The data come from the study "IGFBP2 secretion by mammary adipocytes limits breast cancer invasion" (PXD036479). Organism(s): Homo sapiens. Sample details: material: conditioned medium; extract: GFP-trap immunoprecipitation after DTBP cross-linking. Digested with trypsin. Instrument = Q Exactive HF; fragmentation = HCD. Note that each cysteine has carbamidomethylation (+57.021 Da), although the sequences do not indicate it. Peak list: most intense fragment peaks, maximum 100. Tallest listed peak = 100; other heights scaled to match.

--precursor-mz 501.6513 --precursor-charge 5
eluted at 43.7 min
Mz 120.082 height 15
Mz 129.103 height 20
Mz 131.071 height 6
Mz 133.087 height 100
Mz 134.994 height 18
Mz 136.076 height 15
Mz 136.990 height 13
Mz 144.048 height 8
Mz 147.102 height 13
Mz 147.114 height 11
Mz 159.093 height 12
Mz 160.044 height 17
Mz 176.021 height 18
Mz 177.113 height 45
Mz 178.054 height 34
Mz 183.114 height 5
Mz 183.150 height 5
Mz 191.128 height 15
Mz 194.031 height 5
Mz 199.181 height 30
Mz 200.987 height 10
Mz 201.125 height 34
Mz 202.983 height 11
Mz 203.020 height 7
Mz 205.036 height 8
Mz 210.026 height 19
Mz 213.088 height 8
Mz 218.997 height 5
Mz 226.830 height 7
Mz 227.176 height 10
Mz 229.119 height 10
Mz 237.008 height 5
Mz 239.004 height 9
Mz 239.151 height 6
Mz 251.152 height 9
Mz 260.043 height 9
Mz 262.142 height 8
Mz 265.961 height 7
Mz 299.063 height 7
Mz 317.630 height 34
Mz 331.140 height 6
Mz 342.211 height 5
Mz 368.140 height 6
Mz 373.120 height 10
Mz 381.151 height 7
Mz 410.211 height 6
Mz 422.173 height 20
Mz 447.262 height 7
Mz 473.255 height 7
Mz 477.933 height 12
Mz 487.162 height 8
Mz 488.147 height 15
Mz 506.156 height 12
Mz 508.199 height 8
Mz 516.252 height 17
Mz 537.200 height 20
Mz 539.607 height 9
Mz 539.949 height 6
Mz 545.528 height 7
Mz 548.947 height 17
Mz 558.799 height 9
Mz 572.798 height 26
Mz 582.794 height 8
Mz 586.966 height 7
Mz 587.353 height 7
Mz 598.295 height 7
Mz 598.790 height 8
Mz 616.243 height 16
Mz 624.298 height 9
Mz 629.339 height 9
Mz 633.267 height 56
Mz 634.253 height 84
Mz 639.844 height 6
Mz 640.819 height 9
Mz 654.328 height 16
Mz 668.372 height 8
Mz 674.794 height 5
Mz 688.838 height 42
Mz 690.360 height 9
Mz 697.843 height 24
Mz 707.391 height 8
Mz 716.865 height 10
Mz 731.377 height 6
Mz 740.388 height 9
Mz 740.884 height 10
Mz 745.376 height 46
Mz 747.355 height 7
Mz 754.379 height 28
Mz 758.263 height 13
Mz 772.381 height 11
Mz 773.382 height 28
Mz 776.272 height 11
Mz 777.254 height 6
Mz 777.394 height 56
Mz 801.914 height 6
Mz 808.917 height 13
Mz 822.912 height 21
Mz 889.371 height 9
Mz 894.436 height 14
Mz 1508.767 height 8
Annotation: 147.114 = y(1), 262.142 = y(2), 422.173 = y(3), 537.200 = y(4), 634.253 = y(5), 317.630 = y(5)^2, 624.298 = y(10)^2, 572.798 = b(10)^2, 629.339 = b(11)^2, 754.379 = b(13)^2, 129.103 = y(1)-H2O, 616.243 = y(5)-H2O, 745.376 = b(13)-H2O^2, 801.914 = b(14)-H2O^2, 183.150 = a(2), 373.120 = internal PN(deam)C, 488.147 = internal PN(deam)CD, 136.076 = imm Y
Candidate peptides:
- LPDERGPLEHLYSLHIPN(deam)CDK - 85%
PTMs: deamidation on N18
Error: +1.4 ppm
Bond coverage: 8 of 20
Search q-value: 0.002
Measured neutral mass: 2503.220 Da